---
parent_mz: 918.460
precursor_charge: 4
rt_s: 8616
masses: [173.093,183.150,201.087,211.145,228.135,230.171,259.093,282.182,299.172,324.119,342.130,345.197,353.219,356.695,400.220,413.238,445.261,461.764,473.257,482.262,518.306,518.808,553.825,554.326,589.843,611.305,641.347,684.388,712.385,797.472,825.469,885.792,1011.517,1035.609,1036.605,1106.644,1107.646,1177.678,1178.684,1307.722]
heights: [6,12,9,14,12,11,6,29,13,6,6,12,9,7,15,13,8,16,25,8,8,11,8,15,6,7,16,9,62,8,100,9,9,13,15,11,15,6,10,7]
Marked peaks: 1036.605 -> y10, 518.808 -> y10++, 1107.646 -> y11 +A, 554.326 -> y11++, 1178.684 -> y12 +A, 589.843 -> y12++, 1307.722 -> y13 +E
Match: [TMT6plex]-T[Phospho]EK[TMT6plex]PPES[Phospho]DDEEMK[TMT6plex]EAAGSLLHLAGIR
Confidence: 60%
Measured neutral mass: 3669.811 Da

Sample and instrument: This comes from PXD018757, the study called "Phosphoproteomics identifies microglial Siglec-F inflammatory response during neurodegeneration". The biological source of the sample is Mus musculus. Sample details: method: TMT labelled, phosphopeptide enrichment, LC-MS/MS. enzyme=trypsin. Fragmentation was carried out by HCD.